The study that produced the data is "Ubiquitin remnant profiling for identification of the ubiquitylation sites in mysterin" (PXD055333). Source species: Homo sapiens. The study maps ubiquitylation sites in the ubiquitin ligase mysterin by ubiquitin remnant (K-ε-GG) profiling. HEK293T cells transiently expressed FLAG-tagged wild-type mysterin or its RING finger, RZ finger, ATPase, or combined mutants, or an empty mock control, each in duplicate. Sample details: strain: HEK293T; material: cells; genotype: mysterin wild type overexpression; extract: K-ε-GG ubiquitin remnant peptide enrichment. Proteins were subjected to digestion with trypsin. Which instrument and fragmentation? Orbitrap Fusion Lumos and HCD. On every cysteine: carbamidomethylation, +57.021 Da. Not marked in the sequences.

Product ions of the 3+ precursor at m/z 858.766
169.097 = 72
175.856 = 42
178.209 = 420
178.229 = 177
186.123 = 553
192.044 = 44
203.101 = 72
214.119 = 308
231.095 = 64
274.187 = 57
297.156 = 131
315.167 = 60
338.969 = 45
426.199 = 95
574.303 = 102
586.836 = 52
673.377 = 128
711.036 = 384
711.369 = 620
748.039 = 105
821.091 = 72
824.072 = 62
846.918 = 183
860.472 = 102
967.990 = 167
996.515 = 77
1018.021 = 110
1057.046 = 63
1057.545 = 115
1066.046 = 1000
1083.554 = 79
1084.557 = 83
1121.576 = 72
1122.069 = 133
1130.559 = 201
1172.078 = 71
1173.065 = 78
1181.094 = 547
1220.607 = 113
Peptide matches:
#1 NVTEPVK(+114.04)TLEEHSHWVWNVR: very high
Mods: a diglycine remnant of ubiquitin on K7
Elemental formula: C115H172N34O34
Matched intensity: 60%
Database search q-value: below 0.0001
Marked peaks: a2 at 186.123; b2 at 214.119; y2 at 274.187; b3-H2O at 297.156; b3 at 315.167; b4-H2O at 426.199; y4 at 574.303; y5 at 673.377; y13^2 at 846.918; y14^2 at 967.990; y7 at 996.515; y16-H2O^2 at 1057.046; y16-NH3^2 at 1057.545; y16^2 at 1066.046; y8 at 1083.554; y8 13C at 1084.557; y17^2 at 1130.559; y18-H2O^2 at 1172.078; y18^2 at 1181.094; y9 at 1220.607